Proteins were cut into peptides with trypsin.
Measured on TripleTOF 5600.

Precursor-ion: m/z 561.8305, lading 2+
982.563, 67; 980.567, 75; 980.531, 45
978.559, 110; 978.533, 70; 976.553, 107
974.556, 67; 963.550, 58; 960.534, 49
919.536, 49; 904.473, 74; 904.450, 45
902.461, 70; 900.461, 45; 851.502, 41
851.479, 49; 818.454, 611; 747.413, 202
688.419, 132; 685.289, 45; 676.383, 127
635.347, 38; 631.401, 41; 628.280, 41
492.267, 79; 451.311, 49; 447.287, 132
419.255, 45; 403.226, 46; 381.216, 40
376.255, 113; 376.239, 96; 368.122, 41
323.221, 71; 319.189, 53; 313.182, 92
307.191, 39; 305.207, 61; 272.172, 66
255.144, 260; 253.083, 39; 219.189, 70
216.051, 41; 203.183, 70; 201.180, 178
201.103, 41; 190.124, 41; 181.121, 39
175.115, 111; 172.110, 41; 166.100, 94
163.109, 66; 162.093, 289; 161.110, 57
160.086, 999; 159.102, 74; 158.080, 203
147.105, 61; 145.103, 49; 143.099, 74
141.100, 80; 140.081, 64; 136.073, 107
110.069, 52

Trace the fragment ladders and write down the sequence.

The precursor sits at m/z 561.8305 with charge 2+, so the neutral mass is 1121.646 Da.

For the y series, read from the C-terminus and start from water plus a proton (19.018):
y1 175.115: +156.097 = R
y2 272.172: +97.057 = P
y(n) 676.383: +404.211 = a gap (residues unknown)
y(n) 747.413: +71.030 = A
The gap from the last y ion to the whole peptide (MH+) is 375.24, which corresponds to A with the terminal +304.21

The b series goes from the N-terminus, and its starting value is a proton (1.007):
b1 376.255: +375.248 = A with the terminal +304.21
b2 447.287: +71.032 = A
b4 631.401: +184.114 = a gap, perhaps A + L/I
b5 688.419: +57.018 = G
Difference between MH+ less water and the last b ion: 416.22 = a gap (residues unknown)

Between the cleavages of b 688.419 and y 272.172, by the precursor mass: 163.07 = Y

Sequence with mass gaps: [iTRAQ8plex]-AA[184.114]GYPR.

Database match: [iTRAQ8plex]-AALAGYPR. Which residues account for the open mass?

LA weighs 184.121, for the gap of 184.114.
Total: 1121.650 Da calculated, 1121.646 Da from the precursor.

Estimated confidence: almost certain, 99%
Peak assignments: y2-17 (255.14), y7 (747.41), b5 (688.42), b2 (447.29), y6 (676.38), b1 (376.26), y1 (175.12), immonium Y (136.07), y2 (272.17), b4 (631.40), b6 (851.50)